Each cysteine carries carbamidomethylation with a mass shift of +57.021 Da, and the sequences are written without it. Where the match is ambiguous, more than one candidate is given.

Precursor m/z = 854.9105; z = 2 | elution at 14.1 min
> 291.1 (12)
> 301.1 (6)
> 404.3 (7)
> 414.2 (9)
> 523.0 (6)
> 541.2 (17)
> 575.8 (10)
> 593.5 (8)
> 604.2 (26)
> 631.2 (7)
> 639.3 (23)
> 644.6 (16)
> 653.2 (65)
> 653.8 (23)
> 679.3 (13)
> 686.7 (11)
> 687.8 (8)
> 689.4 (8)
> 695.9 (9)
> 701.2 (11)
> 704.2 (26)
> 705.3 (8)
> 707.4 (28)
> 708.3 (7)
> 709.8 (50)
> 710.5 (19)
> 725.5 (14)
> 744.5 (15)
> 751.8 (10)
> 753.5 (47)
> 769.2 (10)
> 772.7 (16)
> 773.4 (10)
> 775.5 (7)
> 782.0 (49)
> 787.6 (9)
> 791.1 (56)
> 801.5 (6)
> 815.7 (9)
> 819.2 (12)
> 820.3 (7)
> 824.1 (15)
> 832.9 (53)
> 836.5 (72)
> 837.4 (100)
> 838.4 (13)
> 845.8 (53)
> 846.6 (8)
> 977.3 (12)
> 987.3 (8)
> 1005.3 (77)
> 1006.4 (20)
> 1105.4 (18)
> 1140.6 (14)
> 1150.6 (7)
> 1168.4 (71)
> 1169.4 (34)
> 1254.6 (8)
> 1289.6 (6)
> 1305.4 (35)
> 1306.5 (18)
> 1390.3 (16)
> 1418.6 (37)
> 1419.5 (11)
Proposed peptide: TACRDNTSVYHISGK
Certainty: 99%
Lower-ranked matches: none
PTMs: only the fixed ones
Elemental formula: C70H113N23O25S
Error: +3.8 ppm
Backbone bonds with an ion: 8 of 14
Order taken from the database: T1-D5, N6-T7, S8-V9
Ion assignments: y3 = 291.1, y4 = 404.3, y5-H2O = 523.0, y5 = 541.2, b5 = 604.2, b11²⁺ = 653.2, b6-NH3 = 701.2, y6 = 704.2, y6+i = 705.3, b12²⁺ = 709.8, b13²⁺ = 753.5, b14²⁺ = 782.0, b7 = 819.2, b7+i = 820.3, p-H2O²⁺ = 845.8, a9 = 977.3, b9-H2O = 987.3, b9 = 1005.3, b9+i = 1006.4, y10 = 1105.4, b10-H2O = 1150.6, b10 = 1168.4, b10+i = 1169.4, b11 = 1305.4, b11+i = 1306.5, b12 = 1418.6, b12+i = 1419.5

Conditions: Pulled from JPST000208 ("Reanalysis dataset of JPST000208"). organism=Homo sapiens. Cleaved with trypsin. The mass spectrometer used for acquisition was LTQ Orbitrap Velos. The fragment scans are low resolution (about ±0.5 m/z).